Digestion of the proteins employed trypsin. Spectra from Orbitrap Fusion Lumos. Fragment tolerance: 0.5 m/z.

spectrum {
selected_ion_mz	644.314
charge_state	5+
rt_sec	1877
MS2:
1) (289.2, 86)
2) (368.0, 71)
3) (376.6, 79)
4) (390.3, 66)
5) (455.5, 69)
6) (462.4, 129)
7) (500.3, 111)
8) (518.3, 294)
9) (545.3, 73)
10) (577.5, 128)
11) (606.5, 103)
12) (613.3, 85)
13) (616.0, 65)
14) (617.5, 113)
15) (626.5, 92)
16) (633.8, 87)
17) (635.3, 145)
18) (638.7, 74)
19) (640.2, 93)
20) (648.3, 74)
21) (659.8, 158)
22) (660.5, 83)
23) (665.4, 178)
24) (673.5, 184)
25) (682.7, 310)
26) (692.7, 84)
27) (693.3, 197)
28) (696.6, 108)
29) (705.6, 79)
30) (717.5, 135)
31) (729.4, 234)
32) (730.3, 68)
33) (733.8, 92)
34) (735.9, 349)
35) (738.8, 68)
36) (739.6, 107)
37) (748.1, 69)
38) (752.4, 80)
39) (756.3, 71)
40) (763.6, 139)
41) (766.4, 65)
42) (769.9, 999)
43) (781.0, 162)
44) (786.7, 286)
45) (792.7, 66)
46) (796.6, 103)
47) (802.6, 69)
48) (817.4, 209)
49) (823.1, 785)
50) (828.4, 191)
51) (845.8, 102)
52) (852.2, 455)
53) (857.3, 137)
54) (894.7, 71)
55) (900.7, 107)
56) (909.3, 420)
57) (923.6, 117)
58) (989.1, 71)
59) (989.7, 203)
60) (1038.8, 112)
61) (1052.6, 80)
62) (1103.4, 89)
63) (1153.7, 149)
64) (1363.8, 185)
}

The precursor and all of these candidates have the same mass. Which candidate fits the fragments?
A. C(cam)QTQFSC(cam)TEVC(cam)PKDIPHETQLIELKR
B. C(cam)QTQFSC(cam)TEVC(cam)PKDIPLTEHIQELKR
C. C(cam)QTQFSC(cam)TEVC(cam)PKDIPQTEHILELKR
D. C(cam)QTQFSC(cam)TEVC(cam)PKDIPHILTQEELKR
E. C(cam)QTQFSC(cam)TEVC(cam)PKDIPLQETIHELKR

Choice B (C(cam)QTQFSC(cam)TEVC(cam)PKDIPLTEHIQELKR). The number of matched b and y ions is 27 for A, 31 for B, 25 for C, 27 for D and 26 for E.

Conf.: firm
Peak annotations:
289.2  b(2)
390.3  b(3)
462.4  y(7)(2+)
500.3  b(4)-H2O
518.3  b(4)
545.3  y(4)
577.5  y(9)(2+)
606.5  y(15)(3+)
648.3  b(5)-NH3
659.8  y(16)(3+)
665.4  b(5)
673.5  y(5)
682.7  y(11)(2+)
735.9  y(18)(3+)
752.4  b(6)
769.9  y(19)(3+)
786.7  y(6)
796.6  y(13)(2+)
823.1  y(20)(3+)
909.3  y(15)(2+)
923.6  y(7)
989.1  y(16)(2+)
1038.8  y(17)(2+)
1052.6  y(8)
1103.4  y(18)(2+)
1153.7  y(9)
1363.8  y(11)